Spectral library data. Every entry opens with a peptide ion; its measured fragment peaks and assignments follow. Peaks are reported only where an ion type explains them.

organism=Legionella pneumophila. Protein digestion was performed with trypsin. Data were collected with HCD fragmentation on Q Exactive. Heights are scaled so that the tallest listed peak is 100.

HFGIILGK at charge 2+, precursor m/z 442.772
101.108  2 = immonium K
110.072  100 = immonium H
120.081  8 = immonium F
129.102  45 = y1-H2O
130.086  22 = y1-NH3
147.113  29 = y1
171.113  2 = int GI
186.124  19 = y2-H2O
187.108  4 = y2-NH3
199.180  3 = int II-CO
204.134  53 = y2
227.175  3 = int II
257.139  35 = a2
284.197  14 = int GII
285.134  43 = b2
317.218  25 = y3
318.181  9 = int FGI
324.145  4 = b3-H2O
342.156  10 = b3
397.280  2 = int GIIL
427.245  11 = a4
430.302  8 = y4
431.265  10 = int FGII
455.240  34 = b4
540.329  10 = a5
568.324  35 = b5
600.408  25 = y6
653.413  4 = a6
681.409  10 = b6
738.428  4 = b7
747.476  23 = y7
Confidence in the match: very high, 99%

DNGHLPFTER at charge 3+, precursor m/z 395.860
110.072  23 = immonium H
120.081  88 = immonium F
158.092  5 = y1-NH3
167.093  7 = int GH-CO
175.119  42 = y1
195.088  43 = int GH
251.150  7 = int HL
304.161  23 = y2
308.171  20 = int GHL
309.130  8 = int NGH
316.164  6 = y5-H2O++
325.169  12 = y5++
405.209  100 = y3
407.131  14 = b4-NH3
424.157  20 = b4
509.246  7 = a5
520.215  23 = b5-NH3
534.267  12 = y4-H2O
537.241  17 = b5
552.277  44 = y4
617.268  7 = b6-NH3
631.319  11 = y5-H2O
649.331  90 = y5
762.414  20 = y6
Confidence in the match: very high, 99%

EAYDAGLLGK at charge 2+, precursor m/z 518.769
102.056  6 = a1
129.103  10 = y1-H2O
130.087  4 = y1-NH3
136.076  100 = immonium Y
143.118  11 = int GL-CO
147.113  8 = y1
171.113  12 = int GL
173.092  24 = a2
183.077  13 = b2-H2O
186.124  5 = y2-H2O
201.087  9 = b2
204.135  32 = y2
242.150  4 = int AGL
244.093  5 = int DAG
251.103  4 = int YD-CO
279.098  16 = int YD
317.219  22 = y3
346.140  5 = b3-H2O
350.135  3 = int AYD
357.177  8 = int DAGL
407.156  3 = int YDAG
430.303  4 = y4
461.167  10 = b4-H2O
487.325  26 = y5
532.205  5 = b5-H2O
558.362  33 = y6
589.226  10 = b6-H2O
655.379  3 = y7-H2O
673.389  38 = y7
836.453  16 = y8
Confidence in the match: very high, 99%